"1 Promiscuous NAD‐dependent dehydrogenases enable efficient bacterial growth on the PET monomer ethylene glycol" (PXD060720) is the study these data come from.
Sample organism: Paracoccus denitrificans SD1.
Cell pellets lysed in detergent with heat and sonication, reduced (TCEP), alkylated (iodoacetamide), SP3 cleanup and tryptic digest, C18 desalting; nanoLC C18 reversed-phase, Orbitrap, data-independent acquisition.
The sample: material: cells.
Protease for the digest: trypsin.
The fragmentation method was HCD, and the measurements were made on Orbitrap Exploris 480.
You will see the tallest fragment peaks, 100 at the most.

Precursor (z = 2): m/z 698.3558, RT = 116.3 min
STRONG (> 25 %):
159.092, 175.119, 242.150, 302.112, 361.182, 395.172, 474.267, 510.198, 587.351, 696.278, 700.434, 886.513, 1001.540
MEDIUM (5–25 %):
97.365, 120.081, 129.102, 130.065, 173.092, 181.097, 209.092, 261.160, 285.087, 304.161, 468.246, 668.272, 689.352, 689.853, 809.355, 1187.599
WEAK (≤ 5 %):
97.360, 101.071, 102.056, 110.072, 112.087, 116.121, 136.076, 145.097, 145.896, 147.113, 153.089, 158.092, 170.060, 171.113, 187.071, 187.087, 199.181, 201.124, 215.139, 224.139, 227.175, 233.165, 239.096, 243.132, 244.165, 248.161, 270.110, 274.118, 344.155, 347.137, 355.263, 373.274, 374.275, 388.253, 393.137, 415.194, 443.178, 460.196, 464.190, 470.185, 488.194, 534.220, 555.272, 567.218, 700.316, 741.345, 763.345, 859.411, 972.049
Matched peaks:
m/z 175.119: y1 +R
m/z 304.161: y2 +E
m/z 361.182: y3 +G
m/z 474.267: y4 +L
m/z 587.351: y5 +L
m/z 700.434: y6 +L
m/z 886.513: y7 +W
m/z 1001.540: y8 +D
m/z 209.092: b2 +[Gln->pyro-Glu]-QP
m/z 395.172: b3 +W
m/z 510.198: b4 +D
m/z 696.278: b5 +W
m/z 809.355: b6 +L
m/z 158.092: y1-NH3
m/z 344.155: y3-NH3
m/z 181.097: a2
m/z 689.352: prec-H2O++
m/z 171.113: LG internal
m/z 187.071: GE internal
m/z 199.181: LL-CO internal
m/z 227.175: LL internal
m/z 274.118: WD-CO internal
m/z 302.112: WD internal
m/z 415.194: DWL internal
m/z 488.194: WDW internal
m/z 101.071: imm. Q
m/z 102.056: imm. E
m/z 112.087: imm. R-NH3
m/z 159.092: imm. W
m/z 689.853: prec-H2O++ isotope
Candidates: {"[Gln->pyro-Glu]-QPWDWLLLGER": "very high"}
Modifications: cyclisation to pyroglutamate on the N-terminus | Elemental formula: C67H94N16O17 | Precursor error: -0.9 ppm | Intensity explained: 78% | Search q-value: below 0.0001 | Source protein: Transketolase (Pden_1275, A1B1I6) | Species: Paracoccus denitrificans | Residues whose order the peaks leave open: Q1-P2